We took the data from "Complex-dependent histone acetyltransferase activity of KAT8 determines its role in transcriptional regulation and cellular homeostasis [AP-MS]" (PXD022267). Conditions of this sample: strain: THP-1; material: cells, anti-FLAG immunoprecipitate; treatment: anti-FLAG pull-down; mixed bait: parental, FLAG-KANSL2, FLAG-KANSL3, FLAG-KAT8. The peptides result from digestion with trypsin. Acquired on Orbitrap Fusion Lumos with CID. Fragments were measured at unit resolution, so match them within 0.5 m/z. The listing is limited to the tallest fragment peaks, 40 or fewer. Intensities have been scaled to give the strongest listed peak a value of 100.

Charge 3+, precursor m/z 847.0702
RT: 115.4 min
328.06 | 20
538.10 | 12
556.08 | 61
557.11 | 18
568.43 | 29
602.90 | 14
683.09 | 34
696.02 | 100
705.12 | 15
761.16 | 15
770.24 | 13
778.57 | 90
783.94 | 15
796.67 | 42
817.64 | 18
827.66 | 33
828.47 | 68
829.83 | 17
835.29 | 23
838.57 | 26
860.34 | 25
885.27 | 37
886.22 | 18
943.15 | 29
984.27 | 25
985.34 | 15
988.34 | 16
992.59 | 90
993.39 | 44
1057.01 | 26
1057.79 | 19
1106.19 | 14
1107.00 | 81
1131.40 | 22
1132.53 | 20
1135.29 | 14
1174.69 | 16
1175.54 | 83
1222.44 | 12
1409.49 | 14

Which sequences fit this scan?
(+304.21)-DDPEVQFSWFVDDVEVHTA (99%)

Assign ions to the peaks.
696.02 -> b9-H2O++, 992.59 -> b14++, 778.57 -> b10++, 1175.54 -> b17++, 1107.00 -> b16++, 556.08 -> y5+, 885.27 -> y8+, 827.66 -> b11++, 943.15 -> b13++, 1057.01 -> b15++, 860.34 -> b5+, 984.27 -> y9+, 1131.40 -> y10+, 328.06 -> y3+, 557.11 -> y5+ iso1, 886.22 -> y8+ iso1, 988.34 -> b6+, 705.12 -> b9++, 985.34 -> y9+ iso1, 761.16 -> b4+, 770.24 -> y7+, 538.10 -> y5-H2O+, 1222.44 -> b8+